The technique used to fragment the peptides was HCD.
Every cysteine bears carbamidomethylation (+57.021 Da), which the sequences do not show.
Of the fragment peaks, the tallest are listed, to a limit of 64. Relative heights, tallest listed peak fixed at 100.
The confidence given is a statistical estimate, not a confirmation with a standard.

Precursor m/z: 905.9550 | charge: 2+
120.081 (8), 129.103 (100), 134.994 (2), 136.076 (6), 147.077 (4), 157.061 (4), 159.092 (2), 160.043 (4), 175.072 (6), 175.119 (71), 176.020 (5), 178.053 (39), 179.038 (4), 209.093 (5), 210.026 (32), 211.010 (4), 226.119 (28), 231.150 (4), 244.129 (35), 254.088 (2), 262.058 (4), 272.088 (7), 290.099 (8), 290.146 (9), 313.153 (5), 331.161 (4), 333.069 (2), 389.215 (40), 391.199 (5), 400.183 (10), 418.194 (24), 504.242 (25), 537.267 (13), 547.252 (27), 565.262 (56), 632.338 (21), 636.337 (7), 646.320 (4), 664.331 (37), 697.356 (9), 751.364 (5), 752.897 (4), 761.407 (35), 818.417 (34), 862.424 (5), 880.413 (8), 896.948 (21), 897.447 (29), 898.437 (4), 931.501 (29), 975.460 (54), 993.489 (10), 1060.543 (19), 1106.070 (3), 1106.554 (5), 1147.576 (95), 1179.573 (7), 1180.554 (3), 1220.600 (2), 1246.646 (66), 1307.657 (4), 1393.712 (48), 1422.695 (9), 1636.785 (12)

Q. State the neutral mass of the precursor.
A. 1809.895 Da, found by subtracting 1.00728 from the m/z and multiplying the difference by 2.

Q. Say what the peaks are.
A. Imm-F = 120.081, a2 = 147.077, b2-H2O = 157.061, Imm-W = 159.092, b2 = 175.072, y1 = 175.119, int(DK) = 244.129, b3-H2O = 272.088, b3 = 290.099, y2 = 290.146, int(SDK-H2O) = 313.153, int(SDK) = 331.161, y3 = 389.215, int(DKF) = 391.199, b4-H2O = 400.183, b4 = 418.194, y4 = 504.242, a5 = 537.267, b5-H2O = 547.252, b5 = 565.262, y5 = 632.338, a6 = 636.337, b6-H2O = 646.320, b6 = 664.331, y11++ = 697.356, b7 = 751.364, y12-NH3++ = 752.897, y12++ = 761.407, y6 = 818.417, b8 = 880.413, precursor-H2O++ = 896.948, precursor-NH3++ = 897.447, y7 = 931.501, b9 = 993.489, y8 = 1060.543, y9 = 1147.576, b10 = 1179.573, y10 = 1246.646, b11 = 1307.657, y11 = 1393.712, b12 = 1422.695, b14 = 1636.785

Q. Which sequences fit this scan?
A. SSDKFVSELWKDVDR (99%)